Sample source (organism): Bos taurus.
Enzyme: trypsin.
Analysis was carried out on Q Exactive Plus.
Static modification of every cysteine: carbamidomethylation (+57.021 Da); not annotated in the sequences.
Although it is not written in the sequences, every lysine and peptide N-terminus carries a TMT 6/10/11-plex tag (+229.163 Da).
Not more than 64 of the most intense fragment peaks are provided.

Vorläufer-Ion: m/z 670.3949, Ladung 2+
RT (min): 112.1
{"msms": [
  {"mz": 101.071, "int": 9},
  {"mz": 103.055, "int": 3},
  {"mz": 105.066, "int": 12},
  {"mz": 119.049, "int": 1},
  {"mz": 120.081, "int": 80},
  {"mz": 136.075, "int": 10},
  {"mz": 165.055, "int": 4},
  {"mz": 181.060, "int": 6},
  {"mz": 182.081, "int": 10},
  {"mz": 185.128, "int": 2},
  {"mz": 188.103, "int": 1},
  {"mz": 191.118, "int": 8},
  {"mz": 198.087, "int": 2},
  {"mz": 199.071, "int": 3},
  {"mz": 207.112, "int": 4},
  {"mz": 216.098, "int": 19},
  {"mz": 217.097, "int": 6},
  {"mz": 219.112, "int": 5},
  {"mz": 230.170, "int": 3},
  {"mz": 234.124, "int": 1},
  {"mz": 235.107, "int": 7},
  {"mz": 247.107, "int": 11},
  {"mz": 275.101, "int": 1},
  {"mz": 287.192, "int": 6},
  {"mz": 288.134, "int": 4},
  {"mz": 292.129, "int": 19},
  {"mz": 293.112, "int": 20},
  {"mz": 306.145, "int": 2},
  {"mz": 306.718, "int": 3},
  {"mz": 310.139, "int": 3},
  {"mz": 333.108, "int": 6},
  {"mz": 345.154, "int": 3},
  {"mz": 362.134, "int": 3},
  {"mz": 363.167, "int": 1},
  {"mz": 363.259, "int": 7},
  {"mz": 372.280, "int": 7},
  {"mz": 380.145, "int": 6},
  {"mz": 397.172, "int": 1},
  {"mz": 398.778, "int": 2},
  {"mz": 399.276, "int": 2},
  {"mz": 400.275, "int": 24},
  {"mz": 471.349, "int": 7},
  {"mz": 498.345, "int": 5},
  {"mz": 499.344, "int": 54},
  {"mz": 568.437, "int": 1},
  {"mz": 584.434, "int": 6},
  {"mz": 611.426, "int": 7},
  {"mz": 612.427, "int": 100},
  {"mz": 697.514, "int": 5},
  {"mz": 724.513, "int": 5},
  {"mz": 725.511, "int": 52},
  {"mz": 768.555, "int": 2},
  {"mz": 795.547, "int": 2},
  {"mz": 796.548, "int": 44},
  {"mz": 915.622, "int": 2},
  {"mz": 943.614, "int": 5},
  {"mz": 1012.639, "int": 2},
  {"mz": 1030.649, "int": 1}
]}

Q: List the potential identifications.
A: GLVLIAFSQY
Conf.: high
Could also be: -

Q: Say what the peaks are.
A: {"b4+": 612.427, "imm(F)": 120.081, "b3+": 499.344, "b5+": 725.511, "b6+": 796.548, "b2+": 400.275, "y2-NH3+": 293.112, "y2-H2O+": 292.129, "internal-SQ": 216.098, "y1+": 182.081, "imm(Y)": 136.075, "imm(Q)": 101.071, "internal-AF-CO": 191.118, "a3+": 471.349, "a2+": 372.280, "internal-FS": 235.107, "b1+": 287.192, "a4+": 584.434, "y3-NH3+": 380.145, "internal-FS-H2O": 217.097, "a5+": 697.514, "internal-AF": 219.112, "b7+": 943.614, "internal-AFS-H2O": 288.134, "internal-FS-CO": 207.112, "whole tag": 230.170, "y2+": 310.139, "internal-FSQ-H2O": 345.154, "b8-H2O+": 1012.639, "internal-SQ-H2O": 198.087, "a6+": 768.555, "a7+": 915.622, "internal-IA": 185.128, "internal-AFS": 306.145, "y3+": 397.172, "internal-SQ-CO": 188.103, "b8+": 1030.649, "internal-FSQ": 363.167}